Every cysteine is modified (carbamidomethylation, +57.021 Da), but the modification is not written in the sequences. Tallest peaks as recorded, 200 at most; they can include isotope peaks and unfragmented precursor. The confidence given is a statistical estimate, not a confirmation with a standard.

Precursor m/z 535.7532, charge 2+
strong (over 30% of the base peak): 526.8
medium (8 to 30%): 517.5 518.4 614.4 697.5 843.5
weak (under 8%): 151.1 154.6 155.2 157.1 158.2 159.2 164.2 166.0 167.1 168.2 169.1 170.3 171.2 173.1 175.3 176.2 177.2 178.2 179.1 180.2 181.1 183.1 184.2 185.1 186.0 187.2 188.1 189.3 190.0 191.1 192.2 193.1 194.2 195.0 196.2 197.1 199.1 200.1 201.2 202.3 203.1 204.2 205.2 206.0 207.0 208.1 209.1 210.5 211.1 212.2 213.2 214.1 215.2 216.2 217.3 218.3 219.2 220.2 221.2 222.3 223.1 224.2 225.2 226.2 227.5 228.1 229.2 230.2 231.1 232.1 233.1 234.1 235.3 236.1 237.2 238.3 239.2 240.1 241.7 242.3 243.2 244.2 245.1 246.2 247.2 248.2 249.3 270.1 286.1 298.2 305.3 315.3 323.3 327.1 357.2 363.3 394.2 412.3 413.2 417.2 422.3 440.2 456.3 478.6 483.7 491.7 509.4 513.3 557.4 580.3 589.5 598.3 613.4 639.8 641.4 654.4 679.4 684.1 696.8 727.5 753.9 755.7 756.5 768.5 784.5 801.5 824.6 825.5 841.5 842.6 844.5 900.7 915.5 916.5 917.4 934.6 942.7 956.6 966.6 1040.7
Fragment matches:
| m/z | ion |
|---|---|
| 200.1 | a2 |
| 228.1 | b2 |
| 412.3 | b4-18 |
| 413.2 | b4-18 13C |
| 422.3 | y7^2 |
| 517.5 | b5 |
| 526.8 | precursor-18^2 |
| 641.4 | y5 |
| 756.5 | y6 |
| 843.5 | y7 |
| 844.5 | y7 13C |
Peptide: NLSDSHFDK[Label:13C(6)15N(2)]
Posterior probability: 99%
Modified residues: a heavy SILAC label on K9
Monoisotopic mass: 1069.4920 Da
Share of listed intensity explained: 55%
Backbone bonds with an ion: 4 of 8
Source protein: Capsular polysaccharide biosynthesis protein CapO (capO, A0A0H3K6C8)
Species: Staphylococcus aureus
Precursor neutral mass: 1069.492 Da
Order not shown by the fragments: N1-L2, H6-K9

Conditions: Sample: Staphylococcus aureus subsp. aureus str. Newman. Conditions of this sample: strain: Newman; material: cells; medium: chemically defined medium without methionine; treatment: methionine addition after methionine deprivation; dose: 10 mM methionine. Digestion was done with trypsin. Fragments were measured at unit resolution, so match them within 0.5 m/z.